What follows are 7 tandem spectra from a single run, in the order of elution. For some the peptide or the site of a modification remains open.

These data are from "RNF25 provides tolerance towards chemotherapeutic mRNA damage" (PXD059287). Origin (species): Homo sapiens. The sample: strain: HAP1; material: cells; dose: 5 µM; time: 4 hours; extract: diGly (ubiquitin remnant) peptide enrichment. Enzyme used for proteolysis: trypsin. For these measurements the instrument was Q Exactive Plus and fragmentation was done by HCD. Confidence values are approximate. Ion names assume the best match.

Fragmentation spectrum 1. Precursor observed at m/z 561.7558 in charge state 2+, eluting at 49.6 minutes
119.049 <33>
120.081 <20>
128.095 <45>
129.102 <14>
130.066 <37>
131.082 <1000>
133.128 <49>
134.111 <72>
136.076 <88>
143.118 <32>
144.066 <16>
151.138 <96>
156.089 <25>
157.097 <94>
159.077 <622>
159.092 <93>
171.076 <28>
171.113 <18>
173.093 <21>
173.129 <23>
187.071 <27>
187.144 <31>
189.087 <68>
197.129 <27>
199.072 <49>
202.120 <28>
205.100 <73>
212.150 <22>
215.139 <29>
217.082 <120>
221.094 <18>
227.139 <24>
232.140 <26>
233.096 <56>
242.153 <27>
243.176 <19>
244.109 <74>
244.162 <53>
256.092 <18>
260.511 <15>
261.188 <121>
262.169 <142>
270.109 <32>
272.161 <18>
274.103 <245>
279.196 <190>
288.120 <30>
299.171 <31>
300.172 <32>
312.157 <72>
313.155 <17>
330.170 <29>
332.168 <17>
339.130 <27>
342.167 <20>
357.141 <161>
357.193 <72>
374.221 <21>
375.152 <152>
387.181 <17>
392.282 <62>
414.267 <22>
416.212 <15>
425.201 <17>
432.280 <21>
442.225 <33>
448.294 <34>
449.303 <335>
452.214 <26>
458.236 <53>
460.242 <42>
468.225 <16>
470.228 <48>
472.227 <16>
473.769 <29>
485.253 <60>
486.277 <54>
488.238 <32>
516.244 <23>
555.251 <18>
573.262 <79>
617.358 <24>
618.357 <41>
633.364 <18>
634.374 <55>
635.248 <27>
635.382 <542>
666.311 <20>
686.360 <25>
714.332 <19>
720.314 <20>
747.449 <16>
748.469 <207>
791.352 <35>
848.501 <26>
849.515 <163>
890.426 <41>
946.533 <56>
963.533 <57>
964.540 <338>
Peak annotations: -
Top candidate: unidentified

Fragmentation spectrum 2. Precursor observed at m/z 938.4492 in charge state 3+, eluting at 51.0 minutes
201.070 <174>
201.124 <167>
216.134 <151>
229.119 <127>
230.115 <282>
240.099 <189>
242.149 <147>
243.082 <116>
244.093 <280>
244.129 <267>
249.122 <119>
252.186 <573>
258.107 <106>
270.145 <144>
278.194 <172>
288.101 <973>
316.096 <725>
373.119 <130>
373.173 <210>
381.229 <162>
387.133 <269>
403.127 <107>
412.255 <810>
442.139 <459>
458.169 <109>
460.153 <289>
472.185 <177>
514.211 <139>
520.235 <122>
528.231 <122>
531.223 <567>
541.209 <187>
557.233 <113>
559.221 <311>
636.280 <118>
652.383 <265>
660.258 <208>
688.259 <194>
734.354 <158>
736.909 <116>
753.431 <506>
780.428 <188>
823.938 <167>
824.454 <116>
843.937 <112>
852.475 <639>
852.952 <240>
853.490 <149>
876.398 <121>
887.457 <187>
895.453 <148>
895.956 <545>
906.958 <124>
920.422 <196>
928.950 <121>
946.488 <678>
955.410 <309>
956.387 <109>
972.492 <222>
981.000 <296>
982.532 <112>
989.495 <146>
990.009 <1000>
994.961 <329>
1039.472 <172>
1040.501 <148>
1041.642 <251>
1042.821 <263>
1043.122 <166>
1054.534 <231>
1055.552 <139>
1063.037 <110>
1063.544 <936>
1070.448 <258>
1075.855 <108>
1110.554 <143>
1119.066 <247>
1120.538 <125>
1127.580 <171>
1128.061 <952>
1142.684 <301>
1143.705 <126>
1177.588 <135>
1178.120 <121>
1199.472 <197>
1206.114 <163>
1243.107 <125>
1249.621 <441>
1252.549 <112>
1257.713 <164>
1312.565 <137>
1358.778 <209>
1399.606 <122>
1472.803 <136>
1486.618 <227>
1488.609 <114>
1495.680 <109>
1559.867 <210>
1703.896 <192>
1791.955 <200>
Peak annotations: {"252.186": "y2", "381.229": "y3", "652.383": "y6", "753.431": "y7", "1041.642": "y10", "1142.684": "y11", "1257.713": "y12", "1358.778": "y13", "1472.803": "y14", "736.909": "y14++", "780.428": "y15++", "823.938": "y16++", "1703.896": "y17", "895.956": "y18++", "946.488": "y19++", "990.009": "y20++", "1063.544": "y21++", "1128.061": "y22++", "1177.588": "y23++", "1206.114": "y24++", "1249.621": "y25++", "316.096": "b2", "403.127": "b3", "460.153": "b4", "559.221": "b5", "688.259": "b6", "843.937": "y17-NH3++", "887.457": "y18-NH3++", "981.000": "y20-H2O++", "1054.534": "y21-H2O++", "1119.066": "y22-H2O++", "442.139": "b4-H2O", "541.209": "b5-H2O", "288.101": "a2", "531.223": "a5", "201.124": "internal-VT", "229.119": "internal-VE", "244.129": "internal-SGV", "373.119": "internal-C[+125.0477]SG", "373.173": "internal-SGVE", "472.185": "internal-C[+125.0477]SGV"}
Top candidate: SC[+125.0477]SGVEFSTSGSSNTDTGK[+4.0251]VTGTLETK[+4.0251] 90%

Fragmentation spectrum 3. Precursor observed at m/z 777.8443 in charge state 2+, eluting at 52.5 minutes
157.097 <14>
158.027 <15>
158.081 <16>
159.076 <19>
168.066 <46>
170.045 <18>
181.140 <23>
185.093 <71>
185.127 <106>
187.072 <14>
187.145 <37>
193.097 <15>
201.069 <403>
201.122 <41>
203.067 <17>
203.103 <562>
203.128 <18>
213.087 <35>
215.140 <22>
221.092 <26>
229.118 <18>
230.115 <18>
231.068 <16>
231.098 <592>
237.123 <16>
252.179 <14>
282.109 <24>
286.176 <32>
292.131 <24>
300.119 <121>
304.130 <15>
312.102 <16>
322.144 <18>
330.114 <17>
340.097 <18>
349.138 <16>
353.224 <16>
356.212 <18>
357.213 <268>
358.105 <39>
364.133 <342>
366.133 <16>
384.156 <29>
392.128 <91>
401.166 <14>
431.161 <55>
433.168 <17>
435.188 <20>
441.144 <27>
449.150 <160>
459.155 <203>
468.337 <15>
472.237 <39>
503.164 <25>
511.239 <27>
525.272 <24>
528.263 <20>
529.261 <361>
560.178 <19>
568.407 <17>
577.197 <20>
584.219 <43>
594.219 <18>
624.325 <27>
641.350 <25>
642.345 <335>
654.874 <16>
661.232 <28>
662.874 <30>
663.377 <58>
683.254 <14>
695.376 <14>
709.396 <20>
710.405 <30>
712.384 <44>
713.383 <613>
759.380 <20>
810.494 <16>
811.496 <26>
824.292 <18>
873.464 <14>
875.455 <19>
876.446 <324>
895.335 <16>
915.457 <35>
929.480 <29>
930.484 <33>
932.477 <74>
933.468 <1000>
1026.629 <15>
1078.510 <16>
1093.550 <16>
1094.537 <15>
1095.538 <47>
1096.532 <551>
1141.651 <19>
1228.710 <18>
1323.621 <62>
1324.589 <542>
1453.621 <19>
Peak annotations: {"185.127": "y1", "286.176": "y2", "357.213": "y3", "472.237": "y4", "529.261": "y5", "642.345": "y6", "713.383": "y7", "876.446": "y8", "933.468": "y9", "1096.532": "y10", "1324.589": "y11", "1453.621": "y12", "231.098": "b2", "459.155": "b3", "695.376": "y7-H2O", "915.457": "y9-H2O", "213.087": "b2-H2O", "441.144": "b3-H2O", "661.232": "b5-H2O", "824.292": "b6-H2O", "895.335": "b7-H2O", "203.103": "a2", "431.161": "a3", "159.076": "internal-DA-CO", "187.072": "internal-DA", "193.097": "internal-YG-CO", "221.092": "internal-YG", "292.131": "internal-GYA", "330.114": "internal-EC[+125.0477]-CO", "340.097": "internal-EC[+125.0477]-H2O", "358.105": "internal-EC[+125.0477]", "364.133": "internal-C[+125.0477]Y-CO", "384.156": "internal-YGY", "392.128": "internal-C[+125.0477]Y", "449.150": "internal-C[+125.0477]YG"}
Top candidate: TEC[+125.0477]YGYALGDATR[+10.0083] 90%

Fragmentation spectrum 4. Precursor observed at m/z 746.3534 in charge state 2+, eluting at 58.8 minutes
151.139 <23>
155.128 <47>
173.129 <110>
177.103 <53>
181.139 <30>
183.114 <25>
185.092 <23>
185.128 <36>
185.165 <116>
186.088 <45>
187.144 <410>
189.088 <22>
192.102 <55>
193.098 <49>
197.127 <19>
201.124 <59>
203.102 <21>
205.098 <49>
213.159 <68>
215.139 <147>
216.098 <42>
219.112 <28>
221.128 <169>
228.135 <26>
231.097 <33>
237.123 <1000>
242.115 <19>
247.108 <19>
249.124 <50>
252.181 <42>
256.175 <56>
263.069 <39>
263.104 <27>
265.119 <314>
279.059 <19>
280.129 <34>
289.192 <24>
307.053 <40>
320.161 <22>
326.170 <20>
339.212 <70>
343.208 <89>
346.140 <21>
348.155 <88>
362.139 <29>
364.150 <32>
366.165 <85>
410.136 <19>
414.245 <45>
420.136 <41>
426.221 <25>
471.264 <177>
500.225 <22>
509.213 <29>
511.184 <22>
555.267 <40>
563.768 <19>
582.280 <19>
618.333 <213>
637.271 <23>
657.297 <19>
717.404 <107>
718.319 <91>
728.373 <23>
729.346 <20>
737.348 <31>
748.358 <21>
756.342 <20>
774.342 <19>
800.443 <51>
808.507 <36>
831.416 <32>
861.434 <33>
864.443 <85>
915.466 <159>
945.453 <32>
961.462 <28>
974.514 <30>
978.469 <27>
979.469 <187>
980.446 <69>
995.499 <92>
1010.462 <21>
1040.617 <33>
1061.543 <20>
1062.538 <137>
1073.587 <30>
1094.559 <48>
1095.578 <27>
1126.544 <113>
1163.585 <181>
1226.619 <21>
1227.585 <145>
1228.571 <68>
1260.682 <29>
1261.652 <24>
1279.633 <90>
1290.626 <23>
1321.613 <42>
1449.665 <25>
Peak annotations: {"155.128": "y1", "256.175": "y2", "343.208": "y3", "414.245": "y4", "471.264": "y5", "618.333": "y6", "717.404": "y7", "864.443": "y8", "979.469": "y9", "1126.544": "y10", "563.768": "y10++", "1227.585": "y11", "265.119": "b2", "366.165": "b3", "800.443": "y8-CH4SO", "915.466": "y9-CH4SO", "961.462": "y9-H2O", "1062.538": "y10-CH4SO", "555.267": "y10-NH3++", "1163.585": "y11-CH4SO", "247.108": "b2-H2O", "348.155": "b3-H2O", "237.123": "a2", "737.348": "precursor-H2O++", "177.103": "internal-FG-CO", "189.088": "internal-ST", "205.098": "internal-FG", "216.098": "internal-GAS", "221.128": "internal-TF-CO", "249.124": "internal-TF", "263.069": "internal-DM[Oxidation]", "263.104": "internal-FD", "346.140": "internal-TFD-H2O", "362.139": "internal-DM[Oxidation]V", "364.150": "internal-TFD", "410.136": "internal-FDM[Oxidation]", "511.184": "internal-TFDM[Oxidation]"}
Top candidate: TYTFDM[Oxidation]VFGASTK[Label:13C(6)15N(2)] 99%
Modifications: oxidation on M6 and a heavy SILAC label on K13
Molecular formula: C61[13C]6H98N12[15N]2O22S
Cleavages seen: 11 of 12
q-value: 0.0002

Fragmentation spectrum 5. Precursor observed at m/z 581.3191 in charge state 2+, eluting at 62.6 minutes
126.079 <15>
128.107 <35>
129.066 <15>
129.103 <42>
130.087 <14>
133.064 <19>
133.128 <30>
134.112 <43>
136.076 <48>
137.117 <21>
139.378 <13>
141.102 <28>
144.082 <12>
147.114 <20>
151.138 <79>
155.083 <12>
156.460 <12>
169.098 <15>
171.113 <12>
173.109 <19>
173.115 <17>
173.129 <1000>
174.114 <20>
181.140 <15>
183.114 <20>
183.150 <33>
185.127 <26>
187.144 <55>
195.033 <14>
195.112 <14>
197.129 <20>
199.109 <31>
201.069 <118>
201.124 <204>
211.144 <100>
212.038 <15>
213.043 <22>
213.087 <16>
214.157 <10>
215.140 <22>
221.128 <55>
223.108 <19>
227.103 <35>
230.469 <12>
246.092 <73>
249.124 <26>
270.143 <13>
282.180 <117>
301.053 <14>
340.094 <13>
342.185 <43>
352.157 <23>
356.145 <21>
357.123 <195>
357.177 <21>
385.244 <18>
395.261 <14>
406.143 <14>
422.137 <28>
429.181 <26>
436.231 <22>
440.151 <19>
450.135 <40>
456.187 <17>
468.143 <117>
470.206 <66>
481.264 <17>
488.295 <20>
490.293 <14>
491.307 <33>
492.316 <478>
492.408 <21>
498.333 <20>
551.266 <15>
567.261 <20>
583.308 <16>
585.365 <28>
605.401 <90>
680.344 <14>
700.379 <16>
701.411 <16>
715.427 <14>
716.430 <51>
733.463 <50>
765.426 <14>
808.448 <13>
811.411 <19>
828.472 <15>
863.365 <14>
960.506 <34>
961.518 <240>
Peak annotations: {"151.138": "y1", "282.180": "y2", "395.261": "y3", "492.316": "y4", "605.401": "y5", "733.463": "y6", "961.518": "y7", "481.264": "y7++", "201.124": "b2", "429.181": "b3", "133.128": "y1-H2O", "134.112": "y1-NH3", "716.430": "y6-NH3", "183.114": "b2-H2O", "173.129": "a2", "183.150": "internal-IP-CO", "211.144": "internal-IP", "342.185": "internal-PLM", "357.123": "internal-C[+125.0477]Q", "470.206": "internal-C[+125.0477]QI", "567.261": "internal-C[+125.0477]QIP"}
Top candidate: TVC[+125.0477]QIPLMK[+4.0251] 90%

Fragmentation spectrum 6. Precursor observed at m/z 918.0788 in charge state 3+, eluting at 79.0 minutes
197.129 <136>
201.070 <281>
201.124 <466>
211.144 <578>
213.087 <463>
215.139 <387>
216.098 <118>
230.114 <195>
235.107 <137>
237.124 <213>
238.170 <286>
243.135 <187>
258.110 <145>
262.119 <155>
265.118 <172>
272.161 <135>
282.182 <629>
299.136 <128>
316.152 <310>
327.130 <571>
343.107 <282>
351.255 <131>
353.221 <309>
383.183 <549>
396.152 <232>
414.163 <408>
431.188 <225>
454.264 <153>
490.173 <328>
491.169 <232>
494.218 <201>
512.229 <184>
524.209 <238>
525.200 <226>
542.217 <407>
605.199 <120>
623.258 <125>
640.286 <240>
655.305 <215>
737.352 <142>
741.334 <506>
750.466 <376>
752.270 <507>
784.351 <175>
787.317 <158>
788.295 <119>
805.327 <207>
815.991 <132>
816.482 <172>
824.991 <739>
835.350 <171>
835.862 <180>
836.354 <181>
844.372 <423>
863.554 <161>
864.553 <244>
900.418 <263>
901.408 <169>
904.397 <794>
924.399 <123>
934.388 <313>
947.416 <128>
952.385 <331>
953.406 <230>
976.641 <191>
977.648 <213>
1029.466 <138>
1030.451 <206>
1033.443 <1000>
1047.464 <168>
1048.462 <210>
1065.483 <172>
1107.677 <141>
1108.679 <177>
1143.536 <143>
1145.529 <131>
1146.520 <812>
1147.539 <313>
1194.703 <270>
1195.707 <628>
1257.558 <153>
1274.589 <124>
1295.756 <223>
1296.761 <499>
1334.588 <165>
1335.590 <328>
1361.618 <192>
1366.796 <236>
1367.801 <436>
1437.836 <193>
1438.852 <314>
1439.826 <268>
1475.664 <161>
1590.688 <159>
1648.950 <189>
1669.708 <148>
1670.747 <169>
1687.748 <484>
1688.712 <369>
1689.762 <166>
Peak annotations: {"383.183": "y2", "512.229": "y3", "640.286": "y4", "741.334": "y5", "904.397": "y6", "1033.443": "y7", "1146.520": "y8", "1274.589": "y9", "1361.618": "y10", "1475.664": "y11", "1590.688": "y12", "1687.748": "y13", "844.372": "y13++", "201.124": "b2", "316.152": "b3", "805.327": "b6", "952.385": "b7", "1065.483": "b8", "494.218": "y3-H2O", "623.258": "y4-NH3", "1257.558": "y9-NH3", "835.862": "y13-NH3++", "787.317": "b6-H2O", "788.295": "b6-NH3", "934.388": "b7-H2O", "1047.464": "b8-H2O", "924.399": "a7", "327.130": "internal-PDN", "414.163": "internal-PDNS", "655.305": "internal-PDNSQL", "1048.462": "b8-H2O 13C"}
Top candidate: TVDFC[+125.0477]NFIPDNSQLEYTQEC[+125.0477]K[+8.0142] 90%

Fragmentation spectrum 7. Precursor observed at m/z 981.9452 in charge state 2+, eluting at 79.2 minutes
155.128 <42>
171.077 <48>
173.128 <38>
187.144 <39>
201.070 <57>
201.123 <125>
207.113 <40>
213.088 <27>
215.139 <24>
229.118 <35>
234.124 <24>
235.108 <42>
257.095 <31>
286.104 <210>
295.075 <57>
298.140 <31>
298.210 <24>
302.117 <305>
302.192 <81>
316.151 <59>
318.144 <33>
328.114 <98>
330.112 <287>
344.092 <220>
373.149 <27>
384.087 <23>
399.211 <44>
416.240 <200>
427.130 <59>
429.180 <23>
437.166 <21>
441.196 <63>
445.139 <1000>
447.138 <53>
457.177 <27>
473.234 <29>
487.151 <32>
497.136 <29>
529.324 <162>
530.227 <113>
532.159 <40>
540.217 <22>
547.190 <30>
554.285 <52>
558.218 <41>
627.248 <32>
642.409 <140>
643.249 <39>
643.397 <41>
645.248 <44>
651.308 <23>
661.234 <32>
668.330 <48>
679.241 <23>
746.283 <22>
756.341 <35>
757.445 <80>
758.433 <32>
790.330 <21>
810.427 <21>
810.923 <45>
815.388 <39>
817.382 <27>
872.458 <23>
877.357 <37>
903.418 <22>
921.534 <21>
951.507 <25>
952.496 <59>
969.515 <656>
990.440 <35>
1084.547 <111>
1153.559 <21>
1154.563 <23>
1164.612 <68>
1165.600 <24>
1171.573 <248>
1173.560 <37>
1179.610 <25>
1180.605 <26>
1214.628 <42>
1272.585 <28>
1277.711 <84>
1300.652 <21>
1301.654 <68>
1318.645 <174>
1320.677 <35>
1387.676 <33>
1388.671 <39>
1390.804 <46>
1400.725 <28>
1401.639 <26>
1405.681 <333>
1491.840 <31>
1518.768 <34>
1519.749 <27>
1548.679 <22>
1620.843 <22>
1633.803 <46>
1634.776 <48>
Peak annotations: {"155.128": "y1", "302.192": "y2", "416.240": "y3", "529.324": "y4", "642.409": "y5", "757.445": "y6", "872.458": "y7", "969.515": "y8", "1084.547": "y9", "1171.573": "y10", "1318.645": "y11", "1405.681": "y12", "1518.768": "y13", "1633.803": "y14", "330.112": "b2", "445.139": "b3", "558.218": "b4", "645.248": "b5", "399.211": "y3-NH3", "951.507": "y8-H2O", "952.496": "y8-NH3", "1153.559": "y10-H2O", "1154.563": "y10-NH3", "1300.652": "y11-H2O", "651.308": "y11-NH3++", "1387.676": "y12-H2O", "1388.671": "y12-NH3", "427.130": "b3-H2O", "540.217": "b4-H2O", "627.248": "b5-H2O", "302.117": "a2", "530.227": "a4", "173.128": "internal-IS-CO", "201.123": "internal-IS", "207.113": "internal-SF-CO", "213.088": "internal-DP", "229.118": "internal-DI", "235.108": "internal-SF", "298.140": "internal-DIS-H2O", "316.151": "internal-DIS", "328.114": "internal-DPD", "344.092": "internal-C[+125.0477]D", "437.166": "internal-SFSD", "457.177": "internal-C[+125.0477]DI", "554.285": "internal-PDDLL", "668.330": "internal-PDDLLN"}
Top candidate: TC[+125.0477]DISFSDPDDLLNFK[+8.0142] 90%